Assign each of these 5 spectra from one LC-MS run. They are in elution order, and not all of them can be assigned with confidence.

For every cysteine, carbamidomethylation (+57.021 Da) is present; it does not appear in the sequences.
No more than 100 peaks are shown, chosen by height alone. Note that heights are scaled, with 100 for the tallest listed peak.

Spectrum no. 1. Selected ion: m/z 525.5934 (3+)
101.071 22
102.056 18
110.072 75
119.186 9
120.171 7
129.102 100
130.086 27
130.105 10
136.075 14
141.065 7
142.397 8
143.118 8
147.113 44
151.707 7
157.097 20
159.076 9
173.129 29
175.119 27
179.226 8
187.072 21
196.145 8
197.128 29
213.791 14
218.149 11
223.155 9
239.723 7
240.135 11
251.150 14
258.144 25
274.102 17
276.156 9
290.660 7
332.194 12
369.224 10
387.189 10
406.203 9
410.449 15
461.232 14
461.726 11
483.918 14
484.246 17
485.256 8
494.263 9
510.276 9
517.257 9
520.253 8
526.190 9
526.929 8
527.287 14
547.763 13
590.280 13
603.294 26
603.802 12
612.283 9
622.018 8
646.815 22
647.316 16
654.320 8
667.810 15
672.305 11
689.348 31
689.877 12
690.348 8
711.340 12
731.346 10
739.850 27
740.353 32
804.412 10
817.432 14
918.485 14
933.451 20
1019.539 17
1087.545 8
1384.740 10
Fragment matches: none
Top candidate: unassigned

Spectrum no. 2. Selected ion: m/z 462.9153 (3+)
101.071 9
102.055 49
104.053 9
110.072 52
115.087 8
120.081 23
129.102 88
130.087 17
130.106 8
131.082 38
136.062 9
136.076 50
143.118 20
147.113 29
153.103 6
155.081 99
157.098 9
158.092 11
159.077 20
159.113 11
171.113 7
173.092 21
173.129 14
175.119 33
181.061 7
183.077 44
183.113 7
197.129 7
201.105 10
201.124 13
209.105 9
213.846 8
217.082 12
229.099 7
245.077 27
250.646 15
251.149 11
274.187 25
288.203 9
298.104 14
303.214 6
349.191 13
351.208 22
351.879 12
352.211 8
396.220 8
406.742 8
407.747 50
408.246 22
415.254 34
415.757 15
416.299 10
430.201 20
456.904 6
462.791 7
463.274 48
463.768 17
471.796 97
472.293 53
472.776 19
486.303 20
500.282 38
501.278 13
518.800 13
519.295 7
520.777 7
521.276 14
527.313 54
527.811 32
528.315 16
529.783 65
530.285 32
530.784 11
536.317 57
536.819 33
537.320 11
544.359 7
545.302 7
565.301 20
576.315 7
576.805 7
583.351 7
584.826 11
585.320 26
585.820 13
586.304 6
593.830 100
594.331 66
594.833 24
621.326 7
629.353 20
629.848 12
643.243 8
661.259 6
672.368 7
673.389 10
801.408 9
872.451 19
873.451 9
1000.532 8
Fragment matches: y1 = 147.113; y2 = 303.214; y3 = 416.299; y4 = 544.359; y6++ = 415.254; y7++ = 471.796; y8++ = 536.317; y9++ = 593.830; y9+++ = 396.220; y10++ = 629.353; y1-H2O = 129.102; y1-NH3 = 130.087; y6-NH3++ = 406.742; y8-H2O++ = 527.313; y9-H2O++ = 584.826; y9-NH3++ = 585.320; b2-H2O = 183.077; b3-H2O = 298.104; a1 = 102.055; a2 = 173.092; imm. Q = 101.071; y1-H2O isotope = 130.106; y6++ isotope = 415.757; y7++ isotope = 472.293; y8-H2O++ isotope = 527.811; y8-H2O++ 2nd isotope = 528.315; y8++ isotope = 536.819; y8++ 2nd isotope = 537.320; y9-NH3++ isotope = 585.820; y9++ isotope = 594.331; y9++ 2nd isotope = 594.833
Top candidate: EADELREQLRK - very high
Intensity explained: 45%

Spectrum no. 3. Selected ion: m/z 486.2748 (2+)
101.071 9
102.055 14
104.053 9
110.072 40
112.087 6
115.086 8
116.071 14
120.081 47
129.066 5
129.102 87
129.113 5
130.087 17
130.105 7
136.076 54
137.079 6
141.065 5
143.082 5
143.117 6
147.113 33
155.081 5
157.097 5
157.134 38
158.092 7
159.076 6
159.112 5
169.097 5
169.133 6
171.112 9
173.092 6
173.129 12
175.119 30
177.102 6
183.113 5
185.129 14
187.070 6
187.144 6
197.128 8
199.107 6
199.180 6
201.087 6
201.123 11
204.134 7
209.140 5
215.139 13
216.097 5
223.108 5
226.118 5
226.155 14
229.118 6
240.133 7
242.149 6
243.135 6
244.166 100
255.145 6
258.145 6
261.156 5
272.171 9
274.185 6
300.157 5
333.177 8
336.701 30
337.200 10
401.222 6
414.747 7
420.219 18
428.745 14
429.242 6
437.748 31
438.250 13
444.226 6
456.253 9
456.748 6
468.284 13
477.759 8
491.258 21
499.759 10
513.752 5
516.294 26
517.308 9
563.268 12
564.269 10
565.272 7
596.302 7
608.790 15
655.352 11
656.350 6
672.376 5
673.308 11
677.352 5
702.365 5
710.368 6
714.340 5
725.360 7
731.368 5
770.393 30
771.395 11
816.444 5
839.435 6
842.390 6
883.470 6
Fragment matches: y1 = 175.119; y2 = 272.171; y4 = 516.294; y5++ = 336.701; b2 = 229.118; b3 = 300.157; b4 = 456.253; y1-NH3 = 158.092; y2-NH3 = 255.145; a2 = 201.123; prec-NH3++ = 477.759; imm. R-NH3 = 112.087; imm. F = 120.081; imm. R = 129.113; y5++ isotope = 337.200
Top candidate: DLARPFPR - low

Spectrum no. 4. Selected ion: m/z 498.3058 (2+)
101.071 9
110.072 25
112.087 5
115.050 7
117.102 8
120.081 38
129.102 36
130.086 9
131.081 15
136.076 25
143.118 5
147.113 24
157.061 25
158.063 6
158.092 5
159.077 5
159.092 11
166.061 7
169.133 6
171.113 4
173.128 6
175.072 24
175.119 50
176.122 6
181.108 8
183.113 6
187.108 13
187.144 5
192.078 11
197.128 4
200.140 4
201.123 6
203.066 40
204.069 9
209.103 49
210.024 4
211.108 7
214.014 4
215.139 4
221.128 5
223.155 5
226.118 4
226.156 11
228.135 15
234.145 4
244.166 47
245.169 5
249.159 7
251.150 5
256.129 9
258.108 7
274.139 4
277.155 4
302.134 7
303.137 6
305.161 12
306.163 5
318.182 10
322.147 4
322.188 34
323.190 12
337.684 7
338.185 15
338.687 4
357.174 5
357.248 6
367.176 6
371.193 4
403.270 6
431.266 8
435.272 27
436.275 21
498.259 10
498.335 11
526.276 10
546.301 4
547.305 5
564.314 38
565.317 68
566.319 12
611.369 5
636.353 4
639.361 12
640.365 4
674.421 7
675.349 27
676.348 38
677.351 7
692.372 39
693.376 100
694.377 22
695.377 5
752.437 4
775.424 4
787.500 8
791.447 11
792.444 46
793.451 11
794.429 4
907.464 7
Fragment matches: y1 = 147.113; y2 = 244.166; y6 = 674.421; y7 = 787.500; b2 = 209.103; b3 = 322.188; b7 = 752.437; y1-H2O = 129.102; y1-NH3 = 130.086; y2-H2O = 226.156; a2 = 181.108; int FVIA = 431.266; imm. H = 110.072; imm. F = 120.081; y2 isotope = 245.169; b3 isotope = 323.190
Top candidate: AHIFVIAPK - low; AHIFVAIPK - very low
The peaks leave doubt about the order of one residue pair.

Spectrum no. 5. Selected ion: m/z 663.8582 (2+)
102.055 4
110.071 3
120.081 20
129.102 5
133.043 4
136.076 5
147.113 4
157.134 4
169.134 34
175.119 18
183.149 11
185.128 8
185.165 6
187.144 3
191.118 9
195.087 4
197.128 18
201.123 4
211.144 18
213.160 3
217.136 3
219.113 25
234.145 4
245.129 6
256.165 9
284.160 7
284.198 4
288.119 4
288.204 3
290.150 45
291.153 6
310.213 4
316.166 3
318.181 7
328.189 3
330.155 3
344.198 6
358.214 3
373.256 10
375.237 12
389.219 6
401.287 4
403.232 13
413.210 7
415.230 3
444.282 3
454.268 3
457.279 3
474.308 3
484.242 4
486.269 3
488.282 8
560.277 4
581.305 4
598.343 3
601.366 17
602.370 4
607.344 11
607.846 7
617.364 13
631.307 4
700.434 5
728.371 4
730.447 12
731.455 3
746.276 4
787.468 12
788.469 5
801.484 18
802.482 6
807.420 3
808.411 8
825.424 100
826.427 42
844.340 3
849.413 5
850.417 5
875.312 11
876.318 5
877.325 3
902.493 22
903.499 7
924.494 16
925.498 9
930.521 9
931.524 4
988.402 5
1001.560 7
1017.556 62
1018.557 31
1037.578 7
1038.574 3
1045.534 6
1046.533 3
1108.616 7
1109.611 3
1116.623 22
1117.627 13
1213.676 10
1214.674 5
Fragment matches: y1 = 175.119; y5 = 581.305; y6 = 728.371; y7 = 825.424; y8 = 924.494; y9 = 1037.578; y10 = 1108.616; b2 = 219.113; b3 = 290.150; b4 = 403.232; y7-H2O = 807.420; a2 = 191.118; a4 = 375.237; int AAL = 256.165; int ALV = 284.198; int PFA = 316.166; int VPF = 344.198; int LVPF = 457.279; imm. F = 120.081; b3 isotope = 291.153; y7 isotope = 826.427; y8 isotope = 925.498; y9 isotope = 1038.574; y10 isotope = 1109.611
Top candidate: FAALVPFATSFR - high
Intensity explained: 38%
Likely also present: IPVSEAISEILR, charge 2, m/z 663.89; its peaks: b2 = 211.144; y2 = 288.204; b3 = 310.213; y3 = 401.287; y5 = 617.364; y6 = 730.447; y7 = 801.484; y8 = 930.521; y9 = 1017.556; y10 = 1116.623; y11 = 1213.676

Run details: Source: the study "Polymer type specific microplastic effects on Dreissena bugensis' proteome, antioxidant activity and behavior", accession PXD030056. The sample comes from Dreissena rostriformis bugensis. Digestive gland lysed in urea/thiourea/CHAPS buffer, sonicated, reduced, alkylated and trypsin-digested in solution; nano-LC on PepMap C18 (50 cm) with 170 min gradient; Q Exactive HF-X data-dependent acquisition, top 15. Recorded for this sample: material: digestive gland. The protease here was trypsin. Instrument for these spectra: Q Exactive HF-X.